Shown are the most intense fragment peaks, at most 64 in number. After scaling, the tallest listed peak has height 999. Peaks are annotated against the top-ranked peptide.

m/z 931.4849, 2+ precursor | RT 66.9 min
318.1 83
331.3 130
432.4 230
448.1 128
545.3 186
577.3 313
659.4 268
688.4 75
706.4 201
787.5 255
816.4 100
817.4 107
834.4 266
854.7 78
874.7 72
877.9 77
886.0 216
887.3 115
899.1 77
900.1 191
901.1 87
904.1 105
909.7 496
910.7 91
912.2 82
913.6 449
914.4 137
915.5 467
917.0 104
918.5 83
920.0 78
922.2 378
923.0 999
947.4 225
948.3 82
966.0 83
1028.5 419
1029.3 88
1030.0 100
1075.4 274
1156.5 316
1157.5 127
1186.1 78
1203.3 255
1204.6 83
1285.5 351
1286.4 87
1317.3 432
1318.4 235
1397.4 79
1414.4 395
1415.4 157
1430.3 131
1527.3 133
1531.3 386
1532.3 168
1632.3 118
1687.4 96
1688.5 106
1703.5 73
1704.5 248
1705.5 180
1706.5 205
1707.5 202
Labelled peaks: 448.1 y3; 577.3 y4; 706.4 y5; 834.4 y6; 947.4 y7; 1075.4 y8; 1203.3 y9; 1317.3 y10; 1531.3 y12; 331.3 b1; 432.4 b2; 545.3 b3; 659.4 b4; 787.5 b5; 915.5 b6; 1028.5 b7; 1156.5 b8; 1285.5 b9; 318.1 y2-NH3; 688.4 y5-H2O; 816.4 y6-H2O; 817.4 y6-NH3; 922.2 precursor-H2O^2; 948.3 y7+i; 1157.5 b8+i; 1286.4 b9+i; 1318.4 y10+i; 1532.3 y12+i
Putative peptide: [TMT6plex]-TTLNQQIQEELC[Carbamidomethyl]R
P(correct): 99%
Other possibilities: none
Mods: a TMT 6/10/11-plex tag on the N-terminus and carbamidomethylation on C12
Formula: C74[13C]4H133N22[15N]O27S
Monoisotopic mass: 1860.9567 Da
Intensity explained: 52%
Bond coverage: 10 of 12
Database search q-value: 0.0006
Protein match: Golgb1 protein (Golgb1, B2RWW2)
Protein positions: 1883-1895
Taxon: Mus musculus
Order not shown by the fragments: L11-R13

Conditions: The study covers Homo sapiens and Mus musculus. Proteolysis was carried out with trypsin. The technique used to fragment the peptides was CID. Fragment m/z values are accurate only to about 0.5.